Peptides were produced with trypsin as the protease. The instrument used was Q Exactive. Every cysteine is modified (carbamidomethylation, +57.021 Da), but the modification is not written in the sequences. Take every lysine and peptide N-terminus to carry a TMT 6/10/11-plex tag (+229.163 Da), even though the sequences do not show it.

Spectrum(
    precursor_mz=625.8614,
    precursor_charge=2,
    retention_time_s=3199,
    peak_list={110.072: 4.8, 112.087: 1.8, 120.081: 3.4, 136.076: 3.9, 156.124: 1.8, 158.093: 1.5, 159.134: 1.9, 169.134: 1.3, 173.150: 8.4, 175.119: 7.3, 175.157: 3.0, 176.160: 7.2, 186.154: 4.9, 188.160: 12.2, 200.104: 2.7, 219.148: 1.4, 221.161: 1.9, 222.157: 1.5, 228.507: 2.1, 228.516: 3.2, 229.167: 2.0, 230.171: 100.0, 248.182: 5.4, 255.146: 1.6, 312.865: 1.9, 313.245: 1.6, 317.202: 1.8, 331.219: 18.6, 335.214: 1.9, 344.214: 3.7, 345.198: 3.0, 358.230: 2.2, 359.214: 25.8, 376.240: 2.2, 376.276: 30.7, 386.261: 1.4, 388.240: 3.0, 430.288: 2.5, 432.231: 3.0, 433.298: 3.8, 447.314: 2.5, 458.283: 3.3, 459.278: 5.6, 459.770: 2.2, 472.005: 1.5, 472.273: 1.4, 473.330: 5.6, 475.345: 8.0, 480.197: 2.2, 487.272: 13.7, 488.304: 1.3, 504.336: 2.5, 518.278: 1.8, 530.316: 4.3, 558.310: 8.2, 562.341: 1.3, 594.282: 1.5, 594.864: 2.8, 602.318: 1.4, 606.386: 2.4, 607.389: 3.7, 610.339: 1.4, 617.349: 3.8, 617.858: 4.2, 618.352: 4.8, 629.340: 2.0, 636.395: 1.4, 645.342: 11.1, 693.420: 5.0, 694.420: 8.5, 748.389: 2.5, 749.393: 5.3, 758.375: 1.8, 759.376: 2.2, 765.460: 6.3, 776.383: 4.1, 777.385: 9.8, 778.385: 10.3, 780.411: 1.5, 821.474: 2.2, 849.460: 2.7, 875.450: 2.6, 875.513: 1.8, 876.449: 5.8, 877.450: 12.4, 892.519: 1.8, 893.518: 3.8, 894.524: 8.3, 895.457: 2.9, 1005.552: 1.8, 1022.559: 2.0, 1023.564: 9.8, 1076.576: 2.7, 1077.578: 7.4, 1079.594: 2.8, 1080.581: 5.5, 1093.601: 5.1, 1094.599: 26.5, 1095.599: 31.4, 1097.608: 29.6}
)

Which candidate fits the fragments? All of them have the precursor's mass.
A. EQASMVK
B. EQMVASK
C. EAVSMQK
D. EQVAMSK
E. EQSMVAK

The answer is A. Number of matched b and y ions: 11 for A, 5 for B, 6 for C, 5 for D and 6 for E.

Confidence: high, 98%
Marked peaks: tag ion at 230.171 | a1+ at 331.219 | b1+ at 359.214 | y1+ at 376.276 | a2+ at 459.278 | y2+ at 475.345 | b2+ at 487.272 | a3+ at 530.316 | b3+ at 558.310 | y3+ at 606.386 | precursor-NH3++ at 617.349 | b4+ at 645.342 | y4+ at 693.420 | a5+ at 748.389 | b5-H2O+ at 758.375 | b5+ at 776.383 | b6+ at 875.450 | y6+ at 892.519